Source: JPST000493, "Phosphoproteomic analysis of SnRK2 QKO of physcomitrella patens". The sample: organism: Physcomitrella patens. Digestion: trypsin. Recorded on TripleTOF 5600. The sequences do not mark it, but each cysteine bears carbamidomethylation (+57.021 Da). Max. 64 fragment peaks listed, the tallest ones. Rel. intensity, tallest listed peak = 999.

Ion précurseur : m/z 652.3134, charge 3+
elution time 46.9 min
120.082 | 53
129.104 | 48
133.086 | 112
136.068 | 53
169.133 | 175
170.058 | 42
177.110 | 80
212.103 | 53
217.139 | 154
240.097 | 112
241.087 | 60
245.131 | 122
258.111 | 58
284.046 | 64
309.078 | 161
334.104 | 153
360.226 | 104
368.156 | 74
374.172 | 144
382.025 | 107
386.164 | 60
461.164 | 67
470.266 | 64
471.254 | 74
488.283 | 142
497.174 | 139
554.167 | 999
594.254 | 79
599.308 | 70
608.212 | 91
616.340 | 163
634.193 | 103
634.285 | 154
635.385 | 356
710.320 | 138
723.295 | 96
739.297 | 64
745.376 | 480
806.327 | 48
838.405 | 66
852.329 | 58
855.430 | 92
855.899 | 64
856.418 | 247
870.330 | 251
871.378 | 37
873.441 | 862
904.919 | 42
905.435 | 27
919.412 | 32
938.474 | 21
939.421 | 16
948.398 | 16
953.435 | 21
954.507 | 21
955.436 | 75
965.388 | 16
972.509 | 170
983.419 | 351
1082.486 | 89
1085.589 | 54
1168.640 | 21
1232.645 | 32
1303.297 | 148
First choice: LMEYGEM[Oxidation]LVQEQQNVK 0.99
Formula: C83H135N21O29S2
Intensity explained: 52%
Bonds covered: 11 of 15
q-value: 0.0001
Precursor neutral mass: 1953.918 Da
Peak identities: 217.139 is a2+, 245.131 is b2+, 334.104 is internal GEM[Oxidation], 360.226 is y3+, 368.156 is internal QEQ-H2O, 374.172 is b3+, 386.164 is internal QEQ, 471.254 is y4-NH3+, 488.283 is y4+, 594.254 is b5+, 599.308 is y5-NH3+, 616.340 is y5+, 723.295 is b6+, 745.376 is y6+, 852.329 is b7-H2O+, 855.430 is y7-H2O+, 855.899 is y14++, 856.418 is y7-NH3+, 870.330 is b7+, 873.441 is y7+, 954.507 is y8-H2O+, 972.509 is y8+, 983.419 is b8+, 1082.486 is b9+, 1085.589 is y9+, 1232.645 is y10+